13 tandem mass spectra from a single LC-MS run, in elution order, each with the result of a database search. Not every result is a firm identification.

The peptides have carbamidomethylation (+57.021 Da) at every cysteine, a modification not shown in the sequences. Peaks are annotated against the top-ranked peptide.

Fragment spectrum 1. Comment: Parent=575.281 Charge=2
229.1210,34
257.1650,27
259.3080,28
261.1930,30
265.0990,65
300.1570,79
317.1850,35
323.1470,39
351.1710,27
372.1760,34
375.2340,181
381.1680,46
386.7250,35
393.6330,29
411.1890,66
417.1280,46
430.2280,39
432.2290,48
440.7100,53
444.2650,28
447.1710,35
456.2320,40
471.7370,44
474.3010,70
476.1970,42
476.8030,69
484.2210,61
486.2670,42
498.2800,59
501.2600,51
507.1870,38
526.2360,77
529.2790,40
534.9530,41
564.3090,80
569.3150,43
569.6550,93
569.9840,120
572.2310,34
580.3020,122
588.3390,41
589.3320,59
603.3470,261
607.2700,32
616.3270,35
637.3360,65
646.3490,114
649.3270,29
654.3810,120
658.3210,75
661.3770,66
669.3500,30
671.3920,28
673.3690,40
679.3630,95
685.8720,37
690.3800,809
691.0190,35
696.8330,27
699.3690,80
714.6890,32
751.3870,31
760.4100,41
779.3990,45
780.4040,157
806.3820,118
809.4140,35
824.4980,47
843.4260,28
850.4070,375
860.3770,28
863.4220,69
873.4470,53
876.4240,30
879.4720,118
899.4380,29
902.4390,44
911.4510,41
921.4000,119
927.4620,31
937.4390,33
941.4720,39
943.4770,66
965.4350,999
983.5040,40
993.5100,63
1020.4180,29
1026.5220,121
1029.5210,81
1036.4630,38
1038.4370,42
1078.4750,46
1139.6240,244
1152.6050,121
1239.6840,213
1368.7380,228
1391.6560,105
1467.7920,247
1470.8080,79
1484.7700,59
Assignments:
- y2-NH3, 257.1650
- b3, 300.1570
- y3, 375.2340
- y4, 474.3010
- y5, 603.3470
- y6, 690.3800
- y7, 850.4070
- y8, 965.4350
Peptide call: ALDCSEVTVR
Conf.: confident, 99%
Other candidates: none close
Source protein: Nicotinate phosphoribosyltransferase (NAPRT, Q6XQN6) | Taxon: Homo sapiens

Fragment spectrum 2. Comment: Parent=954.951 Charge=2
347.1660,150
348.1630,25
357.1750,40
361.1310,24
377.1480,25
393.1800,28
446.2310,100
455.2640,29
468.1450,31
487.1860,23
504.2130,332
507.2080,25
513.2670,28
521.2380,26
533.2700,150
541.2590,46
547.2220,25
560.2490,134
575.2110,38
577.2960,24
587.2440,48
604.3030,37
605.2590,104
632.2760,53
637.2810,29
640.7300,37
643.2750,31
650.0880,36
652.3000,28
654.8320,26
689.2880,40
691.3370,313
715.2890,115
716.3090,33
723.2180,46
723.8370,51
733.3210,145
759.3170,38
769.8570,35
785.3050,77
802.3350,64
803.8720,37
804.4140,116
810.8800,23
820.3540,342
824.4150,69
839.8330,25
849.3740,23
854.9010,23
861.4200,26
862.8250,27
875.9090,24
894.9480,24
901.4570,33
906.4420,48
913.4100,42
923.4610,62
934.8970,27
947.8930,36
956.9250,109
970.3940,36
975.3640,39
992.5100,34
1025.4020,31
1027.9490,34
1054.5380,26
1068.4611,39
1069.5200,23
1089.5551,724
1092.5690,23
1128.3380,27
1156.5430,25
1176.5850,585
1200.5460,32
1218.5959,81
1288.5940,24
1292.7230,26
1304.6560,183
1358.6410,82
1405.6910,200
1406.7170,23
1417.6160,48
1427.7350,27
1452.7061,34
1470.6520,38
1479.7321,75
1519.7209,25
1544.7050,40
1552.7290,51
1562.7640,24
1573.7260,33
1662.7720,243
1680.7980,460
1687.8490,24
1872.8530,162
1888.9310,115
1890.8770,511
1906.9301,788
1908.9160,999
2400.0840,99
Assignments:
- y3, 347.1660
- b3, 357.1750
- int QM[+15.9949]T, 377.1480
- y4, 446.2310
- b4-NH3, 487.1860
- b4, 504.2130
- y5, 533.2700
- b5-CH4SO, 541.2590
- b5-H2O, 587.2440
- y6, 604.3030
- b5, 605.2590
- y7, 691.3370
- b6, 733.3210
- b7-H2O, 802.3350
- y8, 804.4140
- b7, 820.3540
- y10, 992.5100
- y11, 1089.5551
- y12, 1176.5850
- b11-H2O, 1200.5460
- b12-NH3, 1288.5940
- y13, 1304.6560
- b13-H2O, 1358.6410
- y14, 1405.6910
- b15-H2O, 1544.7050
- y15, 1552.7290
- b15, 1562.7640
- y16-H2O, 1662.7720
- y16, 1680.7980
Peptide call: DIQM[+15.9949]TQSPSTLSASVGDR
Conf.: confident, 99%
Other candidates: none close

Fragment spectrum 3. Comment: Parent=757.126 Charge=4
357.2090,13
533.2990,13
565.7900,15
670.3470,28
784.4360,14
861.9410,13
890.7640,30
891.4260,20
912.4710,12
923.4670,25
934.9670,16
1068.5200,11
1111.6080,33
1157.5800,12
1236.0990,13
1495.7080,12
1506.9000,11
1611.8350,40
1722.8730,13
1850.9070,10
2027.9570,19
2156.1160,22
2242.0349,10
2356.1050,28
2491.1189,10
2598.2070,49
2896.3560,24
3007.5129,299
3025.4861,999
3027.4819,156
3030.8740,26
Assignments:
- b3, 357.2090
- y5, 533.2990
- y6, 670.3470
- y15-H2O^2, 861.9410
- b15-H2O^2, 891.4260
- y24^3, 923.4670
- y16^2, 934.9670
- y10, 1111.6080
- b10, 1157.5800
- y14, 1611.8350
- y15-H2O, 1722.8730
- y16-H2O, 1850.9070
- b20, 2356.1050
- y22, 2598.2070
- p, 3025.4861
Peptide call: EKVAQLEAQCQEPCKDTVQIHDITGK
Conf.: fairly confident, 90%
Other candidates: none close
Source protein: Fibrinogen gamma chain (FGG, P02679) | Taxon: Homo sapiens

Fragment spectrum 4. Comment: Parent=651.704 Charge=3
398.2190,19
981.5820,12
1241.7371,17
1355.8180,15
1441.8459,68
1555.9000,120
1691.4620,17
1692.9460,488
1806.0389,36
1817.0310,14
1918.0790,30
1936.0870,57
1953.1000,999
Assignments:
- b3, 398.2190
- b8, 981.5820
- y11, 1241.7371
- y13, 1441.8459
- y14, 1555.9000
- y15, 1692.9460
- y16, 1806.0389
- p, 1953.1000
Peptide call: FLHNSILRPSLQASTLR
Conf.: fairly confident, 90%
Other candidates: none close
Source protein: Glutathione hydrolase 5 proenzyme (GGT5, P36269) | Taxon: Homo sapiens

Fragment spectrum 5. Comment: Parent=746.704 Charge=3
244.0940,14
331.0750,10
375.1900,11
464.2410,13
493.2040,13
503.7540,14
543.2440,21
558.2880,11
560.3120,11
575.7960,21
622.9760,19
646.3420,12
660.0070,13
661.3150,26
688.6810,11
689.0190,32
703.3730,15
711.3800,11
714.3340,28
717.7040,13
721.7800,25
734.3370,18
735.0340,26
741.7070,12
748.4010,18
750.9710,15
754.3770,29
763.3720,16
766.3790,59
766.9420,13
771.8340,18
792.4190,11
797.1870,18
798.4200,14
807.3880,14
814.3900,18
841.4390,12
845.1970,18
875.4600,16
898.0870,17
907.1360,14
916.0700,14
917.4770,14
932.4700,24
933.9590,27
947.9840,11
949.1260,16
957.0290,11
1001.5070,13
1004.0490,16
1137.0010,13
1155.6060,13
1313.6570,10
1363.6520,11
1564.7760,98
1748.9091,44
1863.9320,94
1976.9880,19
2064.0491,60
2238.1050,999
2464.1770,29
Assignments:
- b3-H2O, 244.0940
- b4, 375.1900
- b6-H2O, 543.2440
- y19^3, 717.7040
- y12^2, 754.3770
- y16^2, 932.4700
- y13, 1564.7760
- y15, 1748.9091
- y16, 1863.9320
- y17, 1976.9880
- y18, 2064.0491
- p, 2238.1050
Peptide call: SSSLDALGPTRKEEEASFWK
Conf.: fairly confident, 90%
Other candidates: none close
Source protein: Uncharacterized protein C1orf198 (C1orf198, Q9H425) | Taxon: Homo sapiens

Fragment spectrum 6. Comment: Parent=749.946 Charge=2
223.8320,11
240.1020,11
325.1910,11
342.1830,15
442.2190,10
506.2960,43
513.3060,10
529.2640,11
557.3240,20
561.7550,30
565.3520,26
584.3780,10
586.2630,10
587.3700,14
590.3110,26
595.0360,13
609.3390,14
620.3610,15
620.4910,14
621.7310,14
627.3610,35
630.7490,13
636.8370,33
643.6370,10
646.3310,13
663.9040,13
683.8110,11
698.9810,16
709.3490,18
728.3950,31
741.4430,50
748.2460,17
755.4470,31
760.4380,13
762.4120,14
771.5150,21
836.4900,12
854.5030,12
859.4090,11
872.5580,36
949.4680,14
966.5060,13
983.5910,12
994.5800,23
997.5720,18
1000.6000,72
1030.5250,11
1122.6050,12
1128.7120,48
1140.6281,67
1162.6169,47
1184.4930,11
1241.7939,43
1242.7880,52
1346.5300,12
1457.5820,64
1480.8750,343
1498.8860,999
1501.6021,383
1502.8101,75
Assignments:
- b12^2, 620.3610
- p-NH3^2, 741.4430
- y9-NH3, 983.5910
- y9, 1000.6000
- b11-H2O, 1122.6050
- y10, 1128.7120
- b11, 1140.6281
- p, 1498.8860
Peptide call: ELAGKDPKTTVVLK
Conf.: fairly confident, 90%
Other candidates: none close
Source protein: ATP-dependent RNA helicase TDRD9 (TDRD9, Q8NDG6) | Taxon: Homo sapiens

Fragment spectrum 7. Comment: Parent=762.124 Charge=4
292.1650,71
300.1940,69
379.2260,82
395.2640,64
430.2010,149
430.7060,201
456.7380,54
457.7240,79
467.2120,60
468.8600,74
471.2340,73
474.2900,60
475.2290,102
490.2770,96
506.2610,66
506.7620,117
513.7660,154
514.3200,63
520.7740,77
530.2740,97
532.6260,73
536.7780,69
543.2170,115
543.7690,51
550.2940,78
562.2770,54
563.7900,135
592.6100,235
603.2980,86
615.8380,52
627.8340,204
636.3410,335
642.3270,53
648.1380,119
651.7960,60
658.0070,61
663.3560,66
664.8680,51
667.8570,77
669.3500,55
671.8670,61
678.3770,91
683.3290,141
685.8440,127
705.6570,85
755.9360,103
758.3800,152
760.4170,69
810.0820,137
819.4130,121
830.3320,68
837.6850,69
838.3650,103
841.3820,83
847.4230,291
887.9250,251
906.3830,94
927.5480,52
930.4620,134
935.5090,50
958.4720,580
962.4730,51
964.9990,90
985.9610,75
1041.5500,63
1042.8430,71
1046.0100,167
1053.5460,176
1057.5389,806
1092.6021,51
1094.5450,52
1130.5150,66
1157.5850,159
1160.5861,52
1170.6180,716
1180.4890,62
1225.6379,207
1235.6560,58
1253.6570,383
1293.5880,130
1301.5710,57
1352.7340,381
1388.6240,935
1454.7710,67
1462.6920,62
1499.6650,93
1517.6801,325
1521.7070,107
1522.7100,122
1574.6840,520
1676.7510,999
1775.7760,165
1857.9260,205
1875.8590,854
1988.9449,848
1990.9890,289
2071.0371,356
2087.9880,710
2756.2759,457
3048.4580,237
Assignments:
- b2, 292.1650
- int TVV, 300.1940
- b7^2, 430.2010
- y4, 603.2980
- b11-NH3^2, 627.8340
- b11^2, 636.3410
- y13^2, 838.3650
- b7-H2O, 841.3820
- y6, 847.4230
- y14^2, 887.9250
- a8, 930.4620
- b8, 958.4720
- y16-H2O^2, 985.9610
- b9, 1057.5389
- b10, 1170.6180
- b11-H2O, 1253.6570
- b12-H2O, 1352.7340
- y10, 1388.6240
- b13-NH3, 1454.7710
- y11-H2O, 1499.6650
- y11, 1517.6801
- y12, 1574.6840
- y15, 1875.8590
- y16, 1988.9449
- y17, 2087.9880
Peptide call: YKAEEHTVVLTVTGEPCHFPFQYHR
Conf.: confident, 99%
Other candidates: none close
Source protein: Coagulation factor XII (F12, P00748) | Taxon: Homo sapiens

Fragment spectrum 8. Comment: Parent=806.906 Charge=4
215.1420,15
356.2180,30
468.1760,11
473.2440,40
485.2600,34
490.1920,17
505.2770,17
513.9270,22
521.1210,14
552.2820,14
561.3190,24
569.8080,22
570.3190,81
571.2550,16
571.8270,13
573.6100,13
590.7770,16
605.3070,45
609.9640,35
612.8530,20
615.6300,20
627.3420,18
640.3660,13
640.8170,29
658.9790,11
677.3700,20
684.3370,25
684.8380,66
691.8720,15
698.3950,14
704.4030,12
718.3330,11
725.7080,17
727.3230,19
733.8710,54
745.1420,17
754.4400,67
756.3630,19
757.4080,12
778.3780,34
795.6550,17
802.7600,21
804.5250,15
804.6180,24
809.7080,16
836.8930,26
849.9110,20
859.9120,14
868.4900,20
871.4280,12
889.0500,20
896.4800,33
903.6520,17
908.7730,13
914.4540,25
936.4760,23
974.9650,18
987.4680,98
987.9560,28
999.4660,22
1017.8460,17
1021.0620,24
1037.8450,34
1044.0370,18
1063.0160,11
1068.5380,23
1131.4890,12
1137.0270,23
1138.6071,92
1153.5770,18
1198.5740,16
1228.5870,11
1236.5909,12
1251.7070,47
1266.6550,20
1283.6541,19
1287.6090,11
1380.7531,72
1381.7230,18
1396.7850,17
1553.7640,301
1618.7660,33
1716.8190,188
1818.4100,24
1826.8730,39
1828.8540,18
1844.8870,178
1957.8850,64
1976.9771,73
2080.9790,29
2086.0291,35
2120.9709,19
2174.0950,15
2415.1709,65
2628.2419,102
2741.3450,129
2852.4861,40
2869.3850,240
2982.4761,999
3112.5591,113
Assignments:
- a2, 215.1420
- b3, 356.2180
- y7^2, 473.2440
- b4, 485.2600
- b10^2, 569.8080
- y9^2, 605.3070
- y15^3, 615.6300
- y10^2, 640.8170
- y11^2, 684.3370
- y12^2, 733.8710
- b6, 754.4400
- y14-H2O^2, 849.9110
- b15-NH3^2, 871.4280
- y16^2, 987.4680
- y26^3, 1037.8450
- y19^2, 1137.0270
- b10, 1138.6071
- b11, 1251.7070
- b12, 1380.7531
- y13, 1553.7640
- y14, 1716.8190
- y15-H2O, 1826.8730
- y15, 1844.8870
- y24, 2869.3850
- y25, 2982.4761
Peptide call: LELELRPTGEIEQYSVSATYELQREDR
Conf.: confident, 99%
Other candidates: none close
Source protein: Apolipoprotein B-100 (APOB, P04114) | Taxon: Homo sapiens

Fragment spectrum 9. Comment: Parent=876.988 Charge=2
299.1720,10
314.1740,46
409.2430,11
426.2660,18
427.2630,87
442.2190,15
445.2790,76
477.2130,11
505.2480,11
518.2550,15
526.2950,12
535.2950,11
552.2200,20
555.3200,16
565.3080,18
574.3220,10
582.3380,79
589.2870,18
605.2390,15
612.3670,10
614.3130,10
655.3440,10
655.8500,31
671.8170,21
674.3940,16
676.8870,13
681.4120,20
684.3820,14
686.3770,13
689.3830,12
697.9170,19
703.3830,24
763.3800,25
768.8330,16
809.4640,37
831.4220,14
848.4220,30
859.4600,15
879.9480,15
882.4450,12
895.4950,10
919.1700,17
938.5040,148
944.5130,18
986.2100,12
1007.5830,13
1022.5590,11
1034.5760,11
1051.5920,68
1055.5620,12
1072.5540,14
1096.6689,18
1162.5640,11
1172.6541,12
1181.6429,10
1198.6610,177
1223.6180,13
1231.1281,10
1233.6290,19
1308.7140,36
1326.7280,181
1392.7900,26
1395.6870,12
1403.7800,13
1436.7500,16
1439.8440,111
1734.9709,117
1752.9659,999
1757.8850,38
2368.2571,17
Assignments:
- int QGI, 299.1720
- b3, 314.1740
- b4-H2O, 409.2430
- b4, 427.2630
- y4, 445.2790
- y9^2, 526.2950
- b5, 555.3200
- y5-NH3, 565.3080
- y5, 582.3380
- y11-NH3^2, 655.3440
- y6, 681.4120
- b6-H2O, 684.3820
- y7, 809.4640
- y8, 938.5040
- b8, 944.5130
- y9-NH3, 1034.5760
- y9, 1051.5920
- b9, 1072.5540
- y10-NH3, 1181.6429
- y10, 1198.6610
- b11, 1308.7140
- y11, 1326.7280
- b12, 1436.7500
- p, 1752.9659
Peptide call: EALIQFLEQVHQGIK
Conf.: confident, 99%
Other candidates: none close
Source protein: Carboxypeptidase N catalytic chain (CPN1, P15169) | Taxon: Homo sapiens

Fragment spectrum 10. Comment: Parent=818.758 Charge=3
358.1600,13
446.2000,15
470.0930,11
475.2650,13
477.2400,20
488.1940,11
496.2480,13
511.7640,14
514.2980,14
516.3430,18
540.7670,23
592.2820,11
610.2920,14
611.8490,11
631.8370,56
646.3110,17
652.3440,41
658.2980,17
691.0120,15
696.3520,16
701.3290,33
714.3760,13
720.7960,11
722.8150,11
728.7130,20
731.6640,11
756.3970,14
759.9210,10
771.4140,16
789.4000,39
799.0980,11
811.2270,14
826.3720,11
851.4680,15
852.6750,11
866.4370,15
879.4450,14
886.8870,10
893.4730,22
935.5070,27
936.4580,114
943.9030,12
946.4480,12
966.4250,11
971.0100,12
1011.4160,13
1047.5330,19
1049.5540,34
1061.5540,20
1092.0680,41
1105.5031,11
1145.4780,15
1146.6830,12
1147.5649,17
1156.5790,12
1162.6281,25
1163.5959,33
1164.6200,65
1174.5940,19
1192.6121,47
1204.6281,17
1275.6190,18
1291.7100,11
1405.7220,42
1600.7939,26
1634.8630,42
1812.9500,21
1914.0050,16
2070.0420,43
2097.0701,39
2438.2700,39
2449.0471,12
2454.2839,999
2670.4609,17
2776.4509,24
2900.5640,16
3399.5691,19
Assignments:
- b8^2, 511.7640
- y10^2, 631.8370
- y5, 652.3440
- b13^2, 759.9210
- y6, 789.4000
- b7, 893.4730
- y7, 936.4580
- y16^2, 971.0100
- b17^2, 1047.5330
- y8, 1049.5540
- y18^2, 1092.0680
- y9, 1163.5959
- a10, 1164.6200
- b10-H2O, 1174.5940
- b10, 1192.6121
- b11, 1291.7100
- b12, 1405.7220
- b16-NH3, 1914.0050
- y17, 2070.0420
- p, 2454.2839
Peptide call: [+42.0106]-TKLEEHLEGIVNIFHQYSVR
Conf.: fairly confident, 90%
Other candidates: none close
Source protein: Protein S100-A12 (S100A12, P80511) | Taxon: Homo sapiens

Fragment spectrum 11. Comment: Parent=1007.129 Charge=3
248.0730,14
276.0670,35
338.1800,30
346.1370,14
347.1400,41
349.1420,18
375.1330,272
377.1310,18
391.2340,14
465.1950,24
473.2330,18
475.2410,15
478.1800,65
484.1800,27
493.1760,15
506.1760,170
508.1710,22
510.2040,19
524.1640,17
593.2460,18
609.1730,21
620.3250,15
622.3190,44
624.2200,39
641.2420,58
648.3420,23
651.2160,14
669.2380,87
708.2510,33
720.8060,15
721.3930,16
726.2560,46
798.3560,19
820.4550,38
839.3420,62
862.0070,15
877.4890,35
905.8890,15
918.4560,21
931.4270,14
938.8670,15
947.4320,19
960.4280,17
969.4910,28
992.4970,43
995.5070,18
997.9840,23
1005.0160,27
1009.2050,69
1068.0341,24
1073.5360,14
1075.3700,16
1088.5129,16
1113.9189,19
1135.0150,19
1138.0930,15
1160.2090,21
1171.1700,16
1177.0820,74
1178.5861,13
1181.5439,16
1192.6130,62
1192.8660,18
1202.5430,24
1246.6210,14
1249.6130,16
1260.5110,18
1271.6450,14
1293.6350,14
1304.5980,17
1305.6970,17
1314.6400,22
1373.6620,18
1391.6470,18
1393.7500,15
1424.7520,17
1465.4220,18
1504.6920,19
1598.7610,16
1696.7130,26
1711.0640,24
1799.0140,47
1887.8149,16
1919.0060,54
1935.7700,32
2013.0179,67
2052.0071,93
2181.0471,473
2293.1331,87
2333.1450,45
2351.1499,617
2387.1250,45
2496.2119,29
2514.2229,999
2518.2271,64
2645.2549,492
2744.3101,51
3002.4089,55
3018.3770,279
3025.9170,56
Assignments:
- a2, 248.0730
- b2, 276.0670
- y2, 338.1800
- a3, 347.1400
- b3, 375.1330
- y3, 475.2410
- a4, 478.1800
- b4, 506.1760
- a5, 641.2420
- b5, 669.2380
- b6-H2O, 708.2510
- b6, 726.2560
- y6, 820.4550
- b7, 839.3420
- y8, 992.4970
- y10, 1192.6130
- y11, 1305.6970
- y18, 2052.0071
- y19, 2181.0471
- y21-H2O, 2333.1450
- y21, 2351.1499
- y22-H2O, 2496.2119
- y22, 2514.2229
- y23, 2645.2549
- y24, 2744.3101
Peptide call: CDVMYGIEDTQDTVSLTVDGVVFHYR
Conf.: confident, 99%
Other candidates: none close
Source protein: Versican core protein (VCAN, P13611) | Taxon: Homo sapiens

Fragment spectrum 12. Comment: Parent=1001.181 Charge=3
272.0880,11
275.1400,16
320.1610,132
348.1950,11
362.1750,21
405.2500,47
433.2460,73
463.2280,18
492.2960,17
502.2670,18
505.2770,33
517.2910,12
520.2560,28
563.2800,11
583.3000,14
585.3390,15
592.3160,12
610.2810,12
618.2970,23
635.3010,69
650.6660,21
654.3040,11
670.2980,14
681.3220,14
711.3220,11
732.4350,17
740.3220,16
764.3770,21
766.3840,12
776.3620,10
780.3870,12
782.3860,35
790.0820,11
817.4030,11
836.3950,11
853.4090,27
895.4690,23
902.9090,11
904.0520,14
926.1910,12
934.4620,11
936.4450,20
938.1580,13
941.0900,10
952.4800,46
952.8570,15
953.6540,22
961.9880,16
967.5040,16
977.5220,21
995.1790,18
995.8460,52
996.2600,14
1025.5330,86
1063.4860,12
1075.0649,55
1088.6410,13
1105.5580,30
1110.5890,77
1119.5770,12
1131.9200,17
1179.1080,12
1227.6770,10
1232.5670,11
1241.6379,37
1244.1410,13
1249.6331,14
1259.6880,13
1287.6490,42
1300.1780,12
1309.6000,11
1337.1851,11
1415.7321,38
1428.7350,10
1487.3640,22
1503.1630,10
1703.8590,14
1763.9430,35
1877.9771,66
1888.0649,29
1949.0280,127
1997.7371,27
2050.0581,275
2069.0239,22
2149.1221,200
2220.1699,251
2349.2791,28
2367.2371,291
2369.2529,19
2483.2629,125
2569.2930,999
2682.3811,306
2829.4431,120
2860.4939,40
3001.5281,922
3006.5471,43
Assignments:
- b3, 320.1610
- int FIS, 348.1950
- a4, 405.2500
- b4, 433.2460
- b5-H2O, 502.2670
- y4, 505.2770
- b6, 635.3010
- y6, 732.4350
- b8, 853.4090
- b9-H2O, 934.4620
- b9, 952.4800
- y27^3, 967.5040
- p-H2O^3, 995.1790
- y19^2, 1025.5330
- y20^2, 1075.0649
- y9, 1088.6410
- y21^2, 1110.5890
- y23^2, 1241.6379
- y17, 1877.9771
- y18, 1949.0280
- y19, 2050.0581
- y20, 2149.1221
- y21, 2220.1699
- y22, 2367.2371
- y24, 2569.2930
- y25, 2682.3811
- y26, 2829.4431
- p, 3001.5281
Peptide call: TAFISDFAVTADGNAFIGDIKDKVTAWK
Conf.: fairly confident, 90%
Other candidates: none close
Source protein: Inter-alpha-trypsin inhibitor heavy chain H1 (ITIH1, P19827) | Taxon: Homo sapiens

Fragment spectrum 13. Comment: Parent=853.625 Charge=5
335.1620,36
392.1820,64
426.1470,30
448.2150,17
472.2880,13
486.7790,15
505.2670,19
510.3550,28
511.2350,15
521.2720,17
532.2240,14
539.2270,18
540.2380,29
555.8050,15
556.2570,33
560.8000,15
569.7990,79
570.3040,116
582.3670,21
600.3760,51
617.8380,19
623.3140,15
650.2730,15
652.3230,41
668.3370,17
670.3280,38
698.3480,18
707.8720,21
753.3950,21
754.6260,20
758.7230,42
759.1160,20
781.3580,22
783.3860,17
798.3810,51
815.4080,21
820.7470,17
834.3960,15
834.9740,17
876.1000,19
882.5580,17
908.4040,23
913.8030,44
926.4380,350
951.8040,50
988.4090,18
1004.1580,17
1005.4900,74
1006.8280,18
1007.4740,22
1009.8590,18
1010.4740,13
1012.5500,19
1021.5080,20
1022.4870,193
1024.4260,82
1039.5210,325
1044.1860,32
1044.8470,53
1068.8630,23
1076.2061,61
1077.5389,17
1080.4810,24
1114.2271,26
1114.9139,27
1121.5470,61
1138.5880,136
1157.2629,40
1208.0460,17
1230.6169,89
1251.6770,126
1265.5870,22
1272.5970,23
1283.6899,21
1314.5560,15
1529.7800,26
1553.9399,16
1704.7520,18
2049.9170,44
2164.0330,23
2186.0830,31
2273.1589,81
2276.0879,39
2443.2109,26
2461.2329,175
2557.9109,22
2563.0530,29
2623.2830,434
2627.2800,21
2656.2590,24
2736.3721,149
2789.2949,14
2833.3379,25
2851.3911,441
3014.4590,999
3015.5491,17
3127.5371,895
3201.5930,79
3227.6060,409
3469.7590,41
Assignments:
- b4, 426.1470
- y4, 472.2880
- y8^2, 486.7790
- a5, 511.2350
- b5, 539.2270
- y5-H2O, 582.3670
- y5, 600.3760
- b6, 652.3230
- b7, 781.3580
- y14^2, 834.9740
- b9-NH3, 1005.4900
- b9, 1022.4870
- b10, 1121.5470
- y13, 1553.9399
- y18-NH3, 2186.0830
Peptide call: [-17.0265]-QPGCLLEQLVLYDIYWSEEM[+15.9949]EDRLQALEKDKPSLR
Conf.: tentative, 55%
Other candidates: [-17.0265]-QP[+15.9949]GCLLEQLVLYDIYWSEEMEDRLQALEKDKPSLR (doubtful, 35%)
Source protein: Ribonuclease inhibitor (RNH1, P13489) | Taxon: Homo sapiens

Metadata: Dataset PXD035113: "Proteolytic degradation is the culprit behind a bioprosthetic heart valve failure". In terms of species, the sample is from Homo sapiens. Enzyme used for proteolysis: trypsin. Acquisition instrument: maXis.